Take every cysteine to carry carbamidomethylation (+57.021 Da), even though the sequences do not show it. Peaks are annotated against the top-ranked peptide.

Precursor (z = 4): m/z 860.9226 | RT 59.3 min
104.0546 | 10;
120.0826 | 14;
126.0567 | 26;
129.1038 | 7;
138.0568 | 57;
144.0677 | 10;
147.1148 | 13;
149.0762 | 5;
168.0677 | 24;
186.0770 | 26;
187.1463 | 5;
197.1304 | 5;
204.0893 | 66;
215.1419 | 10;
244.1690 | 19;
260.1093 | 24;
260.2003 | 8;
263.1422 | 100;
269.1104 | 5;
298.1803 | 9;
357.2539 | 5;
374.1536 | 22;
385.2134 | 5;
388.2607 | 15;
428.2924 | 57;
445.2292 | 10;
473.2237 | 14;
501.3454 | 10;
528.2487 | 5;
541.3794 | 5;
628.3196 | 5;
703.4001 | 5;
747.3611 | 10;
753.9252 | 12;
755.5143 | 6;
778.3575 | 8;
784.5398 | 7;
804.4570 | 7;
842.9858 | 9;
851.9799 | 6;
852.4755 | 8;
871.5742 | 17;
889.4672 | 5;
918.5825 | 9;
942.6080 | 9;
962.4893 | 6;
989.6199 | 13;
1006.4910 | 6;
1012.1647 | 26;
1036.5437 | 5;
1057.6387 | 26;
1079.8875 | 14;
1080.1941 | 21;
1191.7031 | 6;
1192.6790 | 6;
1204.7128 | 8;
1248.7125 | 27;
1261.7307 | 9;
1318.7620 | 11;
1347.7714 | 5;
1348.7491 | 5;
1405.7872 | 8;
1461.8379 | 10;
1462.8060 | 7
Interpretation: unassigned
Measured neutral mass: 3439.661 Da

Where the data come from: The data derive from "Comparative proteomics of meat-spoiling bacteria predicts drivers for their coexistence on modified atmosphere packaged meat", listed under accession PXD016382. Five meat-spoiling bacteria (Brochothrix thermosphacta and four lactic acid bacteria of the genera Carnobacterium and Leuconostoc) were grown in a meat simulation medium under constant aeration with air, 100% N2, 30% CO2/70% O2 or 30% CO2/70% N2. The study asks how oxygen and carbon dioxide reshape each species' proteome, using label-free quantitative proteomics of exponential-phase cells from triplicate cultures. The protease here was trypsin. Spectra from Q Exactive HF-X, fragmentation method HCD.